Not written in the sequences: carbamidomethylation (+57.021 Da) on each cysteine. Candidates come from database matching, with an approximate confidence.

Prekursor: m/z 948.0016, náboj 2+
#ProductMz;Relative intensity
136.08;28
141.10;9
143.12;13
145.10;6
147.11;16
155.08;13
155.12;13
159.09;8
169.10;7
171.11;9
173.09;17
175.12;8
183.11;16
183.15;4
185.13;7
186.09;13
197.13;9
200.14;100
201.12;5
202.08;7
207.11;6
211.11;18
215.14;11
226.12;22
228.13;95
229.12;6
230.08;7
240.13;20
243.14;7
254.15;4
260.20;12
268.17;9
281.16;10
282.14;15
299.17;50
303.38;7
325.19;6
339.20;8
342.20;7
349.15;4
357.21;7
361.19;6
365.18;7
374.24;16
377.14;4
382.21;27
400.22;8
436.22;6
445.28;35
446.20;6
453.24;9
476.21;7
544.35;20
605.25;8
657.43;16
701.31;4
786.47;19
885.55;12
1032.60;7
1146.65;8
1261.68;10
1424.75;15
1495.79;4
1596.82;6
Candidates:
#1 NLATAYDNFVELVANLK: firm
PTMs: none
Chemical formula: C86H135N21O27
Explained intensity: 78%
Bonds covered: 15 of 16
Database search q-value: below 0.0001
Measured neutral mass: 1893.989 Da
Peaks accounted for: 136.08 (Y immonium) | 143.12 (internal VA-CO) | 145.10 (internal AT-CO) | 147.11 (y1) | 155.08 (internal AT-H2O) | 171.11 (internal VA) | 173.09 (internal AT) | 185.13 (internal LA) | 186.09 (internal AN) | 200.14 (a2) | 201.12 (internal VE-CO) | 202.08 (internal DN-CO) | 211.11 (b2-NH3) | 215.14 (internal EL-CO) | 228.13 (b2) | 229.12 (internal VE) | 230.08 (internal DN) | 243.14 (internal EL) | 260.20 (y2) | 281.16 (b3-H2O) | 282.14 (b3-NH3) | 299.17 (b3) | 342.20 (internal VEL) | 357.21 (y3-NH3) | 361.19 (internal NFV) | 374.24 (y3) | 382.21 (b4-H2O) | 400.22 (b4) | 445.28 (y4) | 453.24 (b5-H2O) | 476.21 (internal DNFV) | 544.35 (y5) | 657.43 (y6) | 786.47 (y7) | 885.55 (y8) | 1032.60 (y9) | 1146.65 (y10) | 1261.68 (y11) | 1424.75 (y12) | 1495.79 (y13) | 1596.82 (y14)

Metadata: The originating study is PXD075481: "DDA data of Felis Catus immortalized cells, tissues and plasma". Sample source (organism): Felis catus. Sample conditions: material: brain tissue; health: healthy. The protease used was trypsin. The instrument was Q Exactive HF, and the fragmentation method was HCD.